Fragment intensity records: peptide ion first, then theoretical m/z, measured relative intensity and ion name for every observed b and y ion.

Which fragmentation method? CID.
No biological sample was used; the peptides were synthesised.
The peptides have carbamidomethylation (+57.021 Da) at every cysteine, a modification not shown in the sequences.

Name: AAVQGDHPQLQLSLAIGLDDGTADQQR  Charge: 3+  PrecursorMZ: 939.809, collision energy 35
1. 303.1775 5% y2
2. 340.1616 1% b7++
3. 388.6879 2% b8++
4. 427.2299 2% b5
5. 431.2361 20% y3
6. 452.7172 1% b9++
7. 503.2152 3% y9++
8. 509.2592 1% b10++
9. 542.2569 2% b6
10. 546.2631 52% y4
11. 559.7573 2% y10++
12. 573.2885 1% b11++
13. 588.2680 2% y11++
14. 617.3002 34% y5
15. 629.8306 5% b12++
16. 644.8101 14% y12++
17. 673.3466 7% b13++
18. 679.3158 3% b7
19. 680.3286 9% y13++
20. 718.3478 19% y6
21. 729.8886 13% b14++
22. 736.8706 5% y14++
23. 765.4072 100% b15++
24. 775.3693 36% y7
25. 776.3686 14% b8
26. 780.3867 3% y15++
27. 821.9492 91% b16++
28. 836.9286 5% y16++
29. 850.4600 49% b17++
30. 890.3962 35% y8
31. 900.9579 9% y17++
32. 904.4272 11% b9
33. 907.0020 92% b18++
34. 957.5000 2% y18++
35. 964.5154 26% b19++
36. 1005.4232 55% y9
37. 1017.5112 4% b10
38. 1021.5293 2% y19++
39. 1022.0289 54% b20++
40. 1050.5397 29% b21++
41. 1070.0557 5% y20++
42. 1101.0635 29% b22++
43. 1118.5072 37% y10
44. 1136.5820 92% b23++
45. 1138.5851 8% y21++
46. 1145.5698 8% b11
47. 1175.5287 78% y11
48. 1194.0955 42% b24++
49. 1196.0986 3% y22++
50. 1224.6094 2% y23++
51. 1258.6538 43% b12
52. 1288.6128 14% y12
53. 1322.1541 38% b26++
54. 1345.6859 4% b13
55. 1359.6499 7% y13
56. 1458.7699 8% b14
57. 1472.7340 1% y14
58. 1529.8070 10% b15
59. 1559.7660 1% y15
60. 1642.8911 7% b16
61. 1699.9126 1% b17

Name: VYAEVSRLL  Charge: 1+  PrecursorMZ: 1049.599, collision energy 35
1. 334.1761 3% b3
2. 401.2871 3% y3
3. 463.2187 15% b4
4. 488.3191 4% y4
5. 562.2871 8% b5
6. 587.3875 37% y5
7. 649.3192 2% b6
8. 716.4301 3% y6
9. 787.4672 10% y7
10. 805.4203 100% b7
11. 918.5043 29% b8
12. 950.5306 2% y8

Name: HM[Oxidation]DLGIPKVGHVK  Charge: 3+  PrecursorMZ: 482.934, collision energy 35
1. 147.1128 7% y1
2. 246.1812 11% y2
3. 285.1016 7% b2
4. 334.2161 4% y6++
5. 382.7425 100% y7++
6. 383.2401 39% y3
7. 390.6891 4% b7++
8. 400.1285 21% b3
9. 439.2845 7% y8++
10. 440.2616 21% y4
11. 454.7366 7% b8++
12. 467.7953 14% y9++
13. 504.2708 4% b9++
14. 513.2126 4% b4
15. 524.3373 29% y10++
16. 539.3300 25% y5
17. 570.2341 39% b5
18. 581.8508 14% y11++
19. 601.3110 39% b11++
20. 650.8452 46% b12++
21. 655.3685 46% y12++
22. 667.4250 14% y6
23. 683.3181 68% b6
24. 764.4777 39% y7

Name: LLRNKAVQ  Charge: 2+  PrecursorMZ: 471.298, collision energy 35
1. 147.0764 29% y1
2. 227.1754 3% b2
3. 246.1448 21% y2
4. 313.2108 3% b5++
5. 317.1819 3% y3
6. 348.7294 14% b6++
7. 358.2141 4% y6++
8. 383.2765 6% b3
9. 398.2636 60% b7++
10. 414.7561 8% y7++
11. 445.2769 5% y4
12. 497.3195 3% b4
13. 559.3198 4% y5
14. 625.4144 28% b5
15. 696.4515 33% b6
16. 715.4210 7% y6
17. 795.5200 100% b7

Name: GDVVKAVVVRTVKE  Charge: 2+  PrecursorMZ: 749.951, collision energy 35
1. 272.1241 16% b3
2. 276.1554 9% y2
3. 371.1925 13% b4
4. 375.2238 2% y3
5. 476.2715 4% y4
6. 499.2875 4% b5
7. 500.8111 3% y9++
8. 512.3191 3% b10++
9. 562.8430 6% b11++
10. 564.8586 28% y10++
11. 570.3246 25% b6
12. 612.3771 26% b12++
13. 614.3928 14% y11++
14. 632.3726 23% y5
15. 663.9270 50% y12++
16. 669.3930 23% b7
17. 676.4246 63% b13++
18. 721.4405 2% y13++
19. 731.4410 37% y6
20. 768.4614 10% b8
21. 830.5094 55% y7
22. 867.5298 12% b9
23. 929.5778 63% y8
24. 1000.6149 100% y9
25. 1023.6309 11% b10
26. 1124.6786 5% b11
27. 1128.7100 29% y10
28. 1223.7471 28% b12
29. 1227.7783 3% y11

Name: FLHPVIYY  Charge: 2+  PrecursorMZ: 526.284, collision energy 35
1. 182.0812 42% y1
2. 261.1598 3% b2
3. 345.1445 61% y2
4. 396.2080 2% y6++
5. 398.2187 9% b3
6. 435.7473 34% b7++
7. 452.7500 3% y7++
8. 458.2286 4% y3
9. 495.2714 6% b4
10. 594.3398 7% b5
11. 654.3497 6% y5
12. 707.4239 67% b6
13. 791.4086 3% y6
14. 870.4872 100% b7

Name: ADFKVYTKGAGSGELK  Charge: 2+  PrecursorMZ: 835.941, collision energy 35
1. 260.1969 2% y2
2. 446.2609 2% y4
3. 462.2347 4% b4
4. 533.2930 3% y5
5. 561.3031 15% b5
6. 590.3144 6% y6
7. 605.3273 4% y12++
8. 661.3515 4% y7
9. 669.3748 9% y13++
10. 706.3463 6% b14++
11. 718.3730 27% y8
12. 724.3665 11% b6
13. 742.9090 100% y14++
14. 762.8883 7% b15++
15. 800.4225 4% y15++
16. 825.4141 3% b7
17. 846.4680 6% y9
18. 947.5156 17% y10
19. 953.5091 7% b8
20. 1010.5306 2% b9
21. 1081.5676 4% b10
22. 1110.5790 37% y11
23. 1138.5891 2% b11
24. 1209.6473 20% y12
25. 1225.6212 3% b12
26. 1411.6852 6% b14
27. 1524.7693 1% b15

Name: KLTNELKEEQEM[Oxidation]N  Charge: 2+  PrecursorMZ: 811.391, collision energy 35
1. 242.1863 5% b2
2. 280.0962 15% y2
3. 343.2340 10% b3
4. 409.1388 10% y3
5. 457.2769 10% b4
6. 537.1973 20% y4
7. 543.2955 5% b9++
8. 586.3195 35% b5
9. 607.3248 15% b10++
10. 666.2399 15% y5
11. 671.8461 40% b11++
12. 690.8010 5% y11++
13. 699.4036 100% b6
14. 745.3638 100% b12++
15. 747.3430 20% y12++
16. 795.2825 30% y6
17. 827.4985 65% b7
18. 923.3775 80% y7
19. 956.5411 40% b8
20. 1036.4615 65% y8
21. 1085.5837 100% b9
22. 1165.5042 20% y9
23. 1213.6423 75% b10
24. 1279.5471 15% y10
25. 1342.6849 50% b11
26. 1380.5947 45% y11
27. 1493.6788 20% y12

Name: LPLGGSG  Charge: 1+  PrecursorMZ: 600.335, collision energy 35
1. 211.1441 23% b2
2. 220.0928 2% y3
3. 277.1143 5% y4
4. 324.2282 38% b3
5. 381.2496 28% b4
6. 390.1983 15% y5
7. 438.2711 34% b5
8. 487.2511 100% y6
9. 525.3031 42% b6

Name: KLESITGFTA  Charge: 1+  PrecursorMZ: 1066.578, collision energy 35
1. 371.2289 3% b3
2. 496.2402 3% y5
3. 571.3450 20% b5
4. 609.3243 2% y6
5. 672.3926 16% b6
6. 696.3563 4% y7
7. 729.4141 15% b7
8. 825.3989 4% y8
9. 876.4825 100% b8
10. 938.4829 3% y9
11. 977.5302 74% b9

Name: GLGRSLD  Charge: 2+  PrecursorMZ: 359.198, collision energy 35
1. 134.0448 11% y1
2. 171.1128 23% b2
3. 247.1288 1% y2
4. 292.6794 8% b6++
5. 330.6874 4% y6++
6. 334.1609 1% y3
7. 384.2354 4% b4
8. 471.2674 2% b5
9. 490.2620 2% y4
10. 547.2834 100% y5
11. 584.3515 31% b6

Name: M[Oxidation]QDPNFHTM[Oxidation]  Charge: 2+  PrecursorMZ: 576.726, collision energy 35
1. 166.0532 7% y1
2. 267.1009 8% y2
3. 276.1013 30% b2
4. 381.6656 7% y6++
5. 391.1282 48% b3
6. 404.1598 14% y3
7. 439.1791 1% y7++
8. 443.6793 2% b7++
9. 488.1810 2% b4
10. 494.2031 16% b8++
11. 503.2084 3% y8++
12. 551.2283 11% y4
13. 602.2239 2% b5
14. 665.2712 5% y5
15. 749.2923 7% b6
16. 762.3239 100% y6
17. 877.3509 57% y7
18. 886.3512 8% b7
19. 987.3989 28% b8
20. 1005.4095 2% y8

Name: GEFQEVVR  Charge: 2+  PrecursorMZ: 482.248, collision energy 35
1. 175.1190 17% y1
2. 187.0713 16% b2
3. 274.1874 21% y2
4. 315.6821 2% y5++
5. 334.1397 12% b3
6. 373.2558 17% y3
7. 389.2163 100% y6++
8. 453.7376 1% y7++
9. 462.1983 9% b4
10. 502.2984 31% y4
11. 591.2409 9% b5
12. 630.3569 31% y5
13. 690.3093 13% b6
14. 777.4254 42% y6
15. 789.3777 29% b7